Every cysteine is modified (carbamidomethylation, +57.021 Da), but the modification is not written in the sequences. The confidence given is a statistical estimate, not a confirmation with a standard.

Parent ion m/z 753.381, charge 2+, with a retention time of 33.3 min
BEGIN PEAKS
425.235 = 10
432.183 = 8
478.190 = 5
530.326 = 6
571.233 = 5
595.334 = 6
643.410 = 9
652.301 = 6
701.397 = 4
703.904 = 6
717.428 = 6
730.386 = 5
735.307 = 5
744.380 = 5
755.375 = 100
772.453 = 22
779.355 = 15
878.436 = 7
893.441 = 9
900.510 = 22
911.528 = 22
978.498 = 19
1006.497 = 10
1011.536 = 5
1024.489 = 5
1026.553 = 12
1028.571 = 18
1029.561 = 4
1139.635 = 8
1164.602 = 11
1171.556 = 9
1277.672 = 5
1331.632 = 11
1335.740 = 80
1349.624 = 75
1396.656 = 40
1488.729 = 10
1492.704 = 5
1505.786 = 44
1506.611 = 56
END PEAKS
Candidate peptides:
1. ESNFQQEIELLR, probability 0.90
Mods: none
Formula: C65H104N18O23
Calculated monoisotopic mass: 1504.7522 Da
Matched intensity: 14%
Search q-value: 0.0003
Residues the ladder does not order: E1-F4, E9-L11
Fragment matches: y7 = 900.510 | y6 = 772.453 | y8 = 1028.571 | b11 = 1331.632 | y5 = 643.410 | y4 = 530.326 | y8-NH3 = 1011.536 | prec-H2O^2 = 744.380 | b4 = 478.190

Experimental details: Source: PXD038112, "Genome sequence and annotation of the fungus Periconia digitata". Organism of origin: Periconia digitata. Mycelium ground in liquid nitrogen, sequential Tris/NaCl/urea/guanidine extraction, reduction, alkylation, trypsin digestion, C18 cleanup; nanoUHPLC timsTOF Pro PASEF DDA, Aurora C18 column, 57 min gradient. The sample: strain: Y3 (CNCM I-4278); material: mycelium. Proteins were cut into peptides with trypsin. The peptides were measured on timsTOF Pro.